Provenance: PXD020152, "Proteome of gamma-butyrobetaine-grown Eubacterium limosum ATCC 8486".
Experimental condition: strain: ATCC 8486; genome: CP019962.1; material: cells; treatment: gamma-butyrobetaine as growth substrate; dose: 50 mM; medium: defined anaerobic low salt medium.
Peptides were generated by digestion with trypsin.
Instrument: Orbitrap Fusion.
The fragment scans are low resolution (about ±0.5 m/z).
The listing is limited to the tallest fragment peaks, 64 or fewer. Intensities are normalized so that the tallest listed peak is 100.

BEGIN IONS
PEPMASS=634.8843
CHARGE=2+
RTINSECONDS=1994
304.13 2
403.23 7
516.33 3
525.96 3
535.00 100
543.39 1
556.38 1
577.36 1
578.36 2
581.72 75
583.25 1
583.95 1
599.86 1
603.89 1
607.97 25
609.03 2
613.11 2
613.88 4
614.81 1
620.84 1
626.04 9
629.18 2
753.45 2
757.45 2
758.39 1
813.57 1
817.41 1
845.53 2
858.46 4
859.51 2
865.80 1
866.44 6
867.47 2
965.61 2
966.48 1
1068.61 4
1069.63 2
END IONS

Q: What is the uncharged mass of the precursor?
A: Multiplying (m/z − 1.00728) by 2 gives a neutral mass of 1267.754 Da.

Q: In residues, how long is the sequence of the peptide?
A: 11 residues.

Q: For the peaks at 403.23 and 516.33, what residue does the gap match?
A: A difference of 113.10 is observed; it matches leucine or isoleucine (L/I), residue mass 113.08.

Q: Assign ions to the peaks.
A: 304.13: y2+, 403.23: y3+, 516.33: y4+, 525.96: y9-H2O++, 535.00: y9++, 626.04: parent-H2O++, 753.45: b7+, 858.46: y7+, 859.51: y7+ isotope, 866.44: b8+, 867.47: b8+ isotope, 965.61: b9+, 966.48: b9+ isotope, 1068.61: y9+, 1069.63: y9+ isotope

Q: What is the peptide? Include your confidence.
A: LSPITQILVER
Reliability: 0.99

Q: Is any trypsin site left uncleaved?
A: No site was missed.

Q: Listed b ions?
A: b7, b8 and b9.

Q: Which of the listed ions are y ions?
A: y2, y3, y4, y7 and y9.